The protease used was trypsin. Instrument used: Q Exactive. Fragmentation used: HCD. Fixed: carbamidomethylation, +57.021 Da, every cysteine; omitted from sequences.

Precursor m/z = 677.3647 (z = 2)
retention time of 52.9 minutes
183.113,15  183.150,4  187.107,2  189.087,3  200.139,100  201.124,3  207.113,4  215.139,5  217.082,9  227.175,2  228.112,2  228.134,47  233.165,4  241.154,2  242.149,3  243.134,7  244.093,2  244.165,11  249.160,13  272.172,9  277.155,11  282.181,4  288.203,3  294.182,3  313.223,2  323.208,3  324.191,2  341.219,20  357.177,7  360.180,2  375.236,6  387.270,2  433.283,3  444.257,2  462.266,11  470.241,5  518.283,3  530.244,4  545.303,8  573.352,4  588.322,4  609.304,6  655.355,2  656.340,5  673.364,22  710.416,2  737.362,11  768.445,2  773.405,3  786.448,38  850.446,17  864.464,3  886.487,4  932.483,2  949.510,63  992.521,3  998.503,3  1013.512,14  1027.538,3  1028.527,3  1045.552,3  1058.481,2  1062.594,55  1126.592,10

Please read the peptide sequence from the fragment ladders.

The uncharged mass of the precursor at m/z 677.3647 (2+) is 1352.715 Da.

Reading from the C-terminal end, the y series starts at water plus a proton (19.018):
y2 288.203: +269.185 = a mass that would fit L/I + R
y3 375.236: +87.033 = S
y4 462.266: +87.030 = S
y5 609.304: +147.038 = M(+15.99)
y6 737.362: +128.058 = Q
y7 850.446: +113.084 = L/I
y8 1013.512: +163.066 = Y
y9 1126.592: +113.080 = L/I
From the final y ion to the whole peptide (MH+): 227.13 = a mass that would fit A + R, or L/I + N, or Q + V

We read the b series from the N-terminus, starting from a proton (1.007):
b2 228.134: +227.127 = a mass that would fit A + R, or L/I + N, or Q + V
b3 341.219: +113.085 = L/I

Partial sequence: [gap 227.127]LYLQM(+15.99)SS[gap 269.185]. L is written for L/I.

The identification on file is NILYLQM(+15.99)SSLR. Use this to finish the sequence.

Gap 227.127 -> NI (227.127)
Gap 269.185 -> LR (269.185)
Whole peptide: calculated 1352.712 Da, measured 1352.715.

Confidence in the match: 0.99
Marked peaks:
  200.139 a2
  949.510 y8-CH4SO
  1062.594 y9-CH4SO
  228.134 b2
  786.448 y7-CH4SO
  673.364 y6-CH4SO
  341.219 b3
  850.446 y7
  183.113 int. SL-H2O
  1013.512 y8
  249.160 int. LY-CO
  737.362 y6
  462.266 y4
  277.155 int. LY
  1126.592 y9
  545.303 y5-CH4SO
  375.236 y3
  609.304 y5
  242.149 int. LQ
  288.203 y2
  201.124 int. SL
  323.208 b3-H2O
  227.175 int. IL
  444.257 y4-H2O
  360.180 y6-H2O++
  324.191 b3-NH3
  313.223 a3